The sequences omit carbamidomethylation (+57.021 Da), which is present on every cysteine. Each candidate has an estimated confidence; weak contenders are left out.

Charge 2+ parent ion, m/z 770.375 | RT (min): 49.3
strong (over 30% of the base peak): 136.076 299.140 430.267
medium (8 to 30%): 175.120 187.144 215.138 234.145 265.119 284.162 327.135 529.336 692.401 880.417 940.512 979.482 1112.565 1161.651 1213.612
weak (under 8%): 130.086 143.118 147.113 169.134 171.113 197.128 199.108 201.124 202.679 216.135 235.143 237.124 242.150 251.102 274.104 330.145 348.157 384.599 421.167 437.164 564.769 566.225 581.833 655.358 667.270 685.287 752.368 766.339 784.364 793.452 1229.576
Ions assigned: 147.113 (y1 +K); 234.145 (y2 +S); 430.267 (y4 +PV); 529.336 (y5 +V); 692.401 (y6 +Y); 793.452 (y7 +T); 940.512 (y8 +F); 1112.565 (y10 +GD); 1213.612 (y11 +T); 327.135 (b2 +YY); 130.086 (y1-NH3); 216.135 (y2-H2O); 299.140 (a2); 169.134 (VP-CO internal); 197.128 (VP internal); 237.124 (YT-CO internal); 265.119 (YT internal); 274.104 (TGD internal); 284.162 (PVS internal); 136.076 (immonium Y)
Possible identities:
* YYTGDFTYVPVSK, probability 99%
Modified residues: none
Formula: C74H102N14O22
Monoisotopic mass: 1538.7293 Da
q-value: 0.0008
Neutral mass: 1538.735 Da

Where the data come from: The sample: organism: Diploria labyrinthiformis; material: coral nubbin (tissue with skeleton). The proteins underwent trypsin digestion. The instrument used was Orbitrap Fusion Lumos.